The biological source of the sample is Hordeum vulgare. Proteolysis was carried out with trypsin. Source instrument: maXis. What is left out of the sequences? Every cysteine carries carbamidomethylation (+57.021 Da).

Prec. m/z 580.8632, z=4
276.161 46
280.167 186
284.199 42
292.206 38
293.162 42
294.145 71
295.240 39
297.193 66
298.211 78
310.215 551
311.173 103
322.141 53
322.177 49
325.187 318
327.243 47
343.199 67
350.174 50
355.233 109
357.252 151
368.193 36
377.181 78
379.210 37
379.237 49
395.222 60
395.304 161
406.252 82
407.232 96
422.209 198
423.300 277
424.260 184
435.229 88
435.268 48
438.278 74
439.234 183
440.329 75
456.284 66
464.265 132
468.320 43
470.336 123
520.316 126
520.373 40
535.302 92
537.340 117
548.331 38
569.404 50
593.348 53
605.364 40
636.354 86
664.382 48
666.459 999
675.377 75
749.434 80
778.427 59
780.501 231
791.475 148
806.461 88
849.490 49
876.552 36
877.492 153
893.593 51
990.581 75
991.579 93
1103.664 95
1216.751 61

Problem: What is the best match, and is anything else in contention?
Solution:
1. LLAGITIAHGGVIPNINPVLLPK 99%

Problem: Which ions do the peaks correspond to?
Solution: 357.252 (y3 +LPK), 470.336 (y4 +L), 569.404 (y5 +V), 666.459 (y6 +P), 780.501 (y7 +N), 893.593 (y8 +I), 298.211 (b3 +LLA), 355.233 (b4 +G), 468.320 (b5 +I), 1103.664 (b12), 1216.751 (b13 +I), 876.552 (y8-NH3), 327.243 (a4), 310.215 (int VIP), 311.173 (int NPV), 325.187 (int IPN), 343.199 (int AGIT), 379.210 (int IAHG), 423.300 (int PVLL), 424.260 (int VIPN), 439.234 (int PNIN)